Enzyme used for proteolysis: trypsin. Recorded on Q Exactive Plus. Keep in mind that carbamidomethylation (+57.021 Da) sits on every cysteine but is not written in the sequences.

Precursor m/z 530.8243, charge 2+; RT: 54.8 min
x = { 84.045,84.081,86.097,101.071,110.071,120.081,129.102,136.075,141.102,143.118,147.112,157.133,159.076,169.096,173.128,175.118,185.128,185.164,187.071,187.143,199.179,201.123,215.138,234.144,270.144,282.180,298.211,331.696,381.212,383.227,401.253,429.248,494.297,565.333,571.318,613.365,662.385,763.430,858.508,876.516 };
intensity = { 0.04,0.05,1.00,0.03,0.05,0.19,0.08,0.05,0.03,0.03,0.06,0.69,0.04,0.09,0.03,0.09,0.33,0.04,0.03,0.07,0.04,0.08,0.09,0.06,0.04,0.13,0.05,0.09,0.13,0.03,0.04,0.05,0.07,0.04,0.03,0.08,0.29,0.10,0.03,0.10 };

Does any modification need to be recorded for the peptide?
No, nothing to report.

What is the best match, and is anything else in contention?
{"AILTPALFSK": "99%"}

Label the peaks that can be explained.
| m/z | ion |
|---|---|
| 147.112 | y1 +K |
| 234.144 | y2 +S |
| 381.212 | y3 +F |
| 494.297 | y4 +L |
| 565.333 | y5 +A |
| 662.385 | y6 +P |
| 331.696 | y6++ |
| 763.430 | y7 +T |
| 876.516 | y8 +L |
| 185.128 | b2 +AI |
| 298.211 | b3 +L |
| 129.102 | y1-H2O |
| 858.508 | y8-H2O |
| 157.133 | a2 |
| 141.102 | PA-CO internal |
| 169.096 | PA internal |
| 187.143 | LT-CO internal |
| 215.138 | LT internal |
| 270.144 | TPA internal |
| 282.180 | PAL internal |
| 383.227 | LTPA internal |
| 429.248 | PALF internal |
| 84.081 | Imm-K-NH3 |
| 86.097 | Imm-L/I |
| 120.081 | Imm-F |

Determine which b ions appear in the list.
b2 and b3.

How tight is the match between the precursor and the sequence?
The error is +1.1 ppm, given a calculated m/z of 530.8237.